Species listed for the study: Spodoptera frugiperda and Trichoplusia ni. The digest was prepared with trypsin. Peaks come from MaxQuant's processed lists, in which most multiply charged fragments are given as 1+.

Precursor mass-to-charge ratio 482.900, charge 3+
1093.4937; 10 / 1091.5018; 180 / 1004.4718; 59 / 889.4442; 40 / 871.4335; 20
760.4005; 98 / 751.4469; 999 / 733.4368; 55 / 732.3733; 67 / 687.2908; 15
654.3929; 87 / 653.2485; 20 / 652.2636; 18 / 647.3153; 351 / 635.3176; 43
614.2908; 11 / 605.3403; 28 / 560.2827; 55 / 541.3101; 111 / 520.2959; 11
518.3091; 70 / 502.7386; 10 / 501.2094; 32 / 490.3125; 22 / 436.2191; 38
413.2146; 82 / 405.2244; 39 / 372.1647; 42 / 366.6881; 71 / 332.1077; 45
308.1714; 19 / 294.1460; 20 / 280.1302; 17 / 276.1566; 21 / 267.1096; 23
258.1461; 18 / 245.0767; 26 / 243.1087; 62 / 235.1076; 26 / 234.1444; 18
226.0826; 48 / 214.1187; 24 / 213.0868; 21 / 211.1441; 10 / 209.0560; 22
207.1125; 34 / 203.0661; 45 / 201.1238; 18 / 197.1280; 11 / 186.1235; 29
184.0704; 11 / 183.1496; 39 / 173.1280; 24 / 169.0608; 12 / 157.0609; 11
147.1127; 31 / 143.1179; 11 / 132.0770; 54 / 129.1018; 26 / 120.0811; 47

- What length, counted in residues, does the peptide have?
  12 residues long.

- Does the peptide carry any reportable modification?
  Yep: deamidation on N5.

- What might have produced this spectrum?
  NQLSN(deam)EISFHEK
Reliability: firm, 99%

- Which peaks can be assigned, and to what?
    147.1127 y1
  276.1566 y2
  413.2146 y3
  207.1125 y3^2
  560.2827 y4
  647.3153 y5
  760.4005 y6
  889.4442 y7
  1004.4718 y8
  502.7386 y8^2
  1091.5018 y9
  243.1087 b2
  687.2908 b6
  129.1018 y1-H2O
  258.1461 y2-H2O
  871.4335 y7-H2O
  436.2191 y7-H2O^2
  226.0826 b2-NH3
  332.1077 int. SN(deam)E
  372.1647 int. SFH
  501.2094 int. SFHE
  120.0811 immonium F

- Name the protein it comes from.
  Regulatory protein zeste (LOC113496584, A0A7E5VTL3, Trichoplusia ni), residues 371 to 382.